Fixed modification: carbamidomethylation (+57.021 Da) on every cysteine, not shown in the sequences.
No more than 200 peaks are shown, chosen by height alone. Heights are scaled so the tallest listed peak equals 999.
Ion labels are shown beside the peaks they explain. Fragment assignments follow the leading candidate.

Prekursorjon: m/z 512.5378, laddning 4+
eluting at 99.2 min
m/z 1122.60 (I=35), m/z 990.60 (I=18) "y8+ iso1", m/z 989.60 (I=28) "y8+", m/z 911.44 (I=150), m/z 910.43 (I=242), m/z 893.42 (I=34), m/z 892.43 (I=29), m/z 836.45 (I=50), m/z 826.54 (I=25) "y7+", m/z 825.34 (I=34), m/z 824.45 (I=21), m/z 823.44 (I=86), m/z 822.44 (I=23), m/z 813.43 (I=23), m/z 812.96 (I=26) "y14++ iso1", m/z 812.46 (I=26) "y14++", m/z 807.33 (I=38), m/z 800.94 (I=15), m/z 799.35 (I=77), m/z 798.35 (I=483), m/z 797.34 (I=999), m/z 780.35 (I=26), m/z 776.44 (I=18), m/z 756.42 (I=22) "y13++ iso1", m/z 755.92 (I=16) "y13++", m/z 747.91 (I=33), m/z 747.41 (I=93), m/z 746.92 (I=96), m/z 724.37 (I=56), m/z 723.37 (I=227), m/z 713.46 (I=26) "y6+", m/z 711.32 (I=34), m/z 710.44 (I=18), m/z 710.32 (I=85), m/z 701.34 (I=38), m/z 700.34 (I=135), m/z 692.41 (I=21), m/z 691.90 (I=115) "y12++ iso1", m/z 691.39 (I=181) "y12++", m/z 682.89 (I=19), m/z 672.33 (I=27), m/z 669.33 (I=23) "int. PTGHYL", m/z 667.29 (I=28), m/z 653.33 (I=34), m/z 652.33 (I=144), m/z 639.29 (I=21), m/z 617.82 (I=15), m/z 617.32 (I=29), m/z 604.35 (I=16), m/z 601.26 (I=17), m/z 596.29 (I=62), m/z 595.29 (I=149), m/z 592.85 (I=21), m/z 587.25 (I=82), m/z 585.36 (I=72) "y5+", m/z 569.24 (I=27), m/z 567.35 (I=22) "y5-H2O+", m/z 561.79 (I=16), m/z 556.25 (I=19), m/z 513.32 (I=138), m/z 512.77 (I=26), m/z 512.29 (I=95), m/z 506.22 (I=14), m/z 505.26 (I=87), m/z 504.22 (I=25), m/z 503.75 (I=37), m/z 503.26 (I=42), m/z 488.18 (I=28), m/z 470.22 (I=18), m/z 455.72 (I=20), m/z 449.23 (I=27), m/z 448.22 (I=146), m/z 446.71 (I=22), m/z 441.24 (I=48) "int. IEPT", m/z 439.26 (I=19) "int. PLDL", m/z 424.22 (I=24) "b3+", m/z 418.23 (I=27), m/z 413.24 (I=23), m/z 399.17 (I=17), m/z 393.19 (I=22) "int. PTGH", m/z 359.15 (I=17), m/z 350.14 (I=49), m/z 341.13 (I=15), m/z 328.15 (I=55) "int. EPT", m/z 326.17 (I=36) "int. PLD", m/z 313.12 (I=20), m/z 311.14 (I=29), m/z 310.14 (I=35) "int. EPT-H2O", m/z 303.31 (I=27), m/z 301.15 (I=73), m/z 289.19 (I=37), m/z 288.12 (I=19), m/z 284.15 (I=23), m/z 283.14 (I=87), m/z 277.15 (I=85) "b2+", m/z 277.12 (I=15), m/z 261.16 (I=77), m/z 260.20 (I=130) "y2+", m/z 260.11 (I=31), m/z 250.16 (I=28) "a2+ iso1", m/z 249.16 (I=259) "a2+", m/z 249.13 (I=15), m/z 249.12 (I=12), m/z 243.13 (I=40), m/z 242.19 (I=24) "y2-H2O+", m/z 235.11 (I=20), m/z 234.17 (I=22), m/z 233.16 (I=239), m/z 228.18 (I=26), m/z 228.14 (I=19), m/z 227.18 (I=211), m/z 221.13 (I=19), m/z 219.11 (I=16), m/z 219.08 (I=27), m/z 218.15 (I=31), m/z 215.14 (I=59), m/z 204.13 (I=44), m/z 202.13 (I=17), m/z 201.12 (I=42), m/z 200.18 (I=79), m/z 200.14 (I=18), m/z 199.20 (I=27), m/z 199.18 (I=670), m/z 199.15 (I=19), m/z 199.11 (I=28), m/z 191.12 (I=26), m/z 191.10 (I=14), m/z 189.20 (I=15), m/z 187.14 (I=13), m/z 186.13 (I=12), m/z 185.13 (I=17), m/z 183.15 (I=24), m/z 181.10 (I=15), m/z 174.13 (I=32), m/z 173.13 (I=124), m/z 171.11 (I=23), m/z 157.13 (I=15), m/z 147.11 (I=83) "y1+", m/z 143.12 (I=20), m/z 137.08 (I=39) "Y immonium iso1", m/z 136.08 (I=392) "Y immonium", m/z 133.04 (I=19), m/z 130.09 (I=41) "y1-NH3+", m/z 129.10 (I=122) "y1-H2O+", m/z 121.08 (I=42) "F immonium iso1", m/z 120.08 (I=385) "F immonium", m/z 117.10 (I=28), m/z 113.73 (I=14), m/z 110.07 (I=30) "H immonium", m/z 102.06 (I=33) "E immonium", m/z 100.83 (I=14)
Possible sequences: {"LYFIEPTGHYLKPLDLK": "98%"}
Modified residues: none | Molecular formula: C100H151N21O25 | Calculated mass: 2046.1190 Da | Mass error: +1.5 ppm | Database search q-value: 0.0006 | Measured neutral mass: 2046.122 Da | Order not fixed by the main ion series: L1-Y2, P6-H9, P13-D15

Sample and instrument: Peptides were produced with trypsin as the protease. Fragmentation technique: HCD.